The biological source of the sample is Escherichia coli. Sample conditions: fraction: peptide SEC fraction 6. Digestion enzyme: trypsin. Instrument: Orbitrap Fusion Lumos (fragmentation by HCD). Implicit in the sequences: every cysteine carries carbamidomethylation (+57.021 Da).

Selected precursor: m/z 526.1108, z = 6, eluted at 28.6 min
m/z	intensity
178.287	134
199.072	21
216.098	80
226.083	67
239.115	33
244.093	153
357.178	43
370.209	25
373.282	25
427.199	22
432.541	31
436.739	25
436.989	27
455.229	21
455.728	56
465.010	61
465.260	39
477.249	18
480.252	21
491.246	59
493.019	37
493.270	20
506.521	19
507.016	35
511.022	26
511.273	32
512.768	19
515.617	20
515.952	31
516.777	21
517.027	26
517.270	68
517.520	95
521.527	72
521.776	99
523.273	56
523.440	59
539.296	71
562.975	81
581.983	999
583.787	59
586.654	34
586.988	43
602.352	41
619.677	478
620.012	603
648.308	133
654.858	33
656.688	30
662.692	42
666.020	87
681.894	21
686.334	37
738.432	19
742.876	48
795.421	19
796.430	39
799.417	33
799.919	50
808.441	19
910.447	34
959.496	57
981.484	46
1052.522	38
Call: AM(ox)VQHVIDAANELGAAHVHLVYGHGGDLLK
Confidence: 99%
PTMs: oxidation on M2
Formula: C139H219N41O41S
Theoretical neutral mass: 3150.6033 Da
Precursor mass error: +5.7 ppm
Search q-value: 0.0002
Source protein: Bifunctional protein GlmU (glmU, P0ACC8)
Residues: 34-63
Precursor neutral mass: 3150.621 Da
Annotation:
* 216.098 = int NE-CO
* 226.083 = int NE-H2O
* 244.093 = int NE
* 357.178 = int NEL
* 370.209 = y7²⁺
* 373.282 = y3
* 455.728 = b8²⁺
* 480.252 = y9²⁺
* 491.246 = b9²⁺
* 515.617 = y14³⁺
* 515.952 = y14³⁺+i
* 523.273 = prec-NH3⁶⁺
* 523.440 = prec-NH3⁶⁺+i
* 539.296 = y15³⁺
* 562.975 = y16³⁺
* 581.983 = y17³⁺
* 583.787 = b11²⁺
* 602.352 = y6
* 619.677 = y18³⁺
* 620.012 = y18³⁺+i
* 648.308 = b12²⁺
* 654.858 = y12²⁺
* 662.692 = y19³⁺
* 795.421 = b7
* 796.430 = y8
* 808.441 = y15²⁺
* 910.447 = b8
* 959.496 = y9
* 981.484 = b9
* 1052.522 = b10